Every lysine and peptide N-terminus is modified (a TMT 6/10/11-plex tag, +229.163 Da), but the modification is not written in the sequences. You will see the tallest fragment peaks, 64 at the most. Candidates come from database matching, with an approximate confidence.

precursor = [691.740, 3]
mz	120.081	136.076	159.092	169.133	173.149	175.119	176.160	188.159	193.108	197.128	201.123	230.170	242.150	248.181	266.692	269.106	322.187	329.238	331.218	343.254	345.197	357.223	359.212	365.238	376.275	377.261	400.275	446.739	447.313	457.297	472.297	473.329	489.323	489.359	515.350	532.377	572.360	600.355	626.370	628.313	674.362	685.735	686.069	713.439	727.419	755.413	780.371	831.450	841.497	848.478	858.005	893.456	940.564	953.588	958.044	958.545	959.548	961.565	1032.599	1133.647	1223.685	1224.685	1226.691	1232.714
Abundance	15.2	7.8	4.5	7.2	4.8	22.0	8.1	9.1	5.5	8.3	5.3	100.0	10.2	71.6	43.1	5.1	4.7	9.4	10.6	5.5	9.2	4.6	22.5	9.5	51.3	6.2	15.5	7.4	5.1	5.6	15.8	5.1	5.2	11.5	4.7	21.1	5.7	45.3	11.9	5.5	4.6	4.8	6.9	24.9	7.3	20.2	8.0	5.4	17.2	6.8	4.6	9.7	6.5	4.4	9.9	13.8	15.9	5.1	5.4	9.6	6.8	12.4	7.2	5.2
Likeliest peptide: ELQIQVTALSNDKR
Confidence in the match: 99%
Modified residues: only the fixed ones
Formula: C84[13C]8H159N23[15N]2O28
Theoretical neutral mass: 2072.1995 Da
Explained intensity: 47%
Cleavages seen: 11 of 13
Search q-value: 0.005
Source protein: Paramyosin (A0A286QYA2)
Neutral mass: 2072.198 Da
Residues whose order the peaks leave open: S10-D12
What each peak is: 175.119 y(1), 230.170 intact tag, 266.692 y(2)++, 331.218 a(1), 359.212 b(1), 472.297 b(2), 515.350 y(2)-NH3, 532.377 y(2), 572.360 a(3), 600.355 b(3), 674.362 internal SNDK, 685.735 parent-H2O+++, 686.069 parent-NH3+++, 713.439 b(4), 831.450 y(5)-NH3, 841.497 b(5), 848.478 y(5), 858.005 y(13)++, 940.564 b(6), 961.565 y(6), 1032.599 y(7), 1133.647 y(8), 1232.714 y(9)

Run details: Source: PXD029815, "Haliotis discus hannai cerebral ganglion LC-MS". Source organism: Haliotis discus hannai. The sample: run type: fraction series; material: cerebral ganglion; time of day: 00:00 (group D) and 12:00 (group L) mixed in TMT set. Digest: trypsin. Acquired on LTQ FT with HCD.